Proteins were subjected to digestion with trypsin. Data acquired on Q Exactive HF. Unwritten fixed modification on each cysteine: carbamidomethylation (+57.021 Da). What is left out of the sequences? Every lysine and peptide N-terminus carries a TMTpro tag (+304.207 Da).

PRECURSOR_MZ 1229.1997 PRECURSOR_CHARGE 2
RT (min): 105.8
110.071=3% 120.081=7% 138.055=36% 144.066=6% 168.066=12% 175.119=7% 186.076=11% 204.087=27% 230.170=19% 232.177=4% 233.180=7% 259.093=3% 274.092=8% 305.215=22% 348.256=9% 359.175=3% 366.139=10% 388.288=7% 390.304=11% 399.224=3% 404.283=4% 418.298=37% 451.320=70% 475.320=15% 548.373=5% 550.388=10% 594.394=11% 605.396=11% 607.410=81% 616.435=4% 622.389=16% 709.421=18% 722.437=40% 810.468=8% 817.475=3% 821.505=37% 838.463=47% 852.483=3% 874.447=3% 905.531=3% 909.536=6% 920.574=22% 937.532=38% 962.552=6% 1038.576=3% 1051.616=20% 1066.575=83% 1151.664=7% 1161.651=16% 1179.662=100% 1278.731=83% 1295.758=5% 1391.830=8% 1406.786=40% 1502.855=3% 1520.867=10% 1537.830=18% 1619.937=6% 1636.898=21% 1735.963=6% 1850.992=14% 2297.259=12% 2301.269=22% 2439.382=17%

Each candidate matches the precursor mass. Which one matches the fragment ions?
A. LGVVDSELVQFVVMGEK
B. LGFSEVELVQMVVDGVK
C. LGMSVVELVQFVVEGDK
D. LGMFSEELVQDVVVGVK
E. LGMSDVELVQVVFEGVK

The peptide is LGFSEVELVQMVVDGVK (B). Number of matched b and y ions: 3 for A, 25 for B, 3 for C, 6 for D and 6 for E.

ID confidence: 99%
Marked peaks: y_1 = 451.320; y_2 = 550.388; y_3 = 607.410; y_4 = 722.437; y_5 = 821.505; y_6 = 920.574; y_7 = 1051.616; y_10 = 1391.830; y_11 = 1520.867; y_12 = 1619.937; y_12(2+) = 810.468; b_1 = 418.298; b_2 = 475.320; b_3 = 622.389; b_4 = 709.421; b_5 = 838.463; b_6 = 937.532; b_7 = 1066.575; b_8 = 1179.662; b_9 = 1278.731; b_10 = 1406.786; b_11 = 1537.830; b_12 = 1636.898; b_13 = 1735.963; b_14 = 1850.992; y_11-H2O = 1502.855; b_8-H2O = 1161.651; a_1 = 390.304; a_3 = 594.394; a_6 = 909.536; a_7 = 1038.576; a_8 = 1151.664; int. VQM = 359.175; imm(F) = 120.081; cleaved tag = 305.215